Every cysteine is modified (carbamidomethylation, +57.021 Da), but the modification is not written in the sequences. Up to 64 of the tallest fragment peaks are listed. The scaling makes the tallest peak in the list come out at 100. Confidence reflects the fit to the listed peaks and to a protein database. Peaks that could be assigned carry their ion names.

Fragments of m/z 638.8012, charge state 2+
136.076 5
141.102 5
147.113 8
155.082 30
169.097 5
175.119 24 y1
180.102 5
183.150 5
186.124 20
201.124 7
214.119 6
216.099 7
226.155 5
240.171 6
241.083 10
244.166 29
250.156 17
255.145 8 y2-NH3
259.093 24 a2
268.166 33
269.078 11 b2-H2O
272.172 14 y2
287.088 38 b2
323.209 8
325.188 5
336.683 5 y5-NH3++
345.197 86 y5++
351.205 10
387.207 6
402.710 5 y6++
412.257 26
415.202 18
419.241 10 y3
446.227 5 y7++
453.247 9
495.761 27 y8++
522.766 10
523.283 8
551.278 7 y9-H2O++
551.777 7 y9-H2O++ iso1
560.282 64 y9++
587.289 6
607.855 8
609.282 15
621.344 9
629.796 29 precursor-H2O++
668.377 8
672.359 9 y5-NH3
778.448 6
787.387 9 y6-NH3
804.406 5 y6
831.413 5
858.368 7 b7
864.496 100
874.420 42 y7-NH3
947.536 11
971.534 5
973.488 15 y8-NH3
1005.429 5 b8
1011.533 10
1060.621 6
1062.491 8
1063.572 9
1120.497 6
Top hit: [Acetyl]-DEVSDNRFPR
Confidence in the match: 80%
Next best: something unlisted (prob. 20%)
Measured neutral mass: 1275.588 Da

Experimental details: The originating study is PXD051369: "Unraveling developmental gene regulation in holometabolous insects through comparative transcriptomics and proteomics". Taxon: Bombyx mori. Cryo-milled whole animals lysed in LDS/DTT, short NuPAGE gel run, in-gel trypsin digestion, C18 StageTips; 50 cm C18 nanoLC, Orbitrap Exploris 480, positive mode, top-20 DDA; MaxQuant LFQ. Sample details: material: whole animal; time: pupa, day 3 post-pupation; stage: pupa. The peptides result from digestion with trypsin. Which instrument and fragmentation? Orbitrap Exploris 480 and HCD.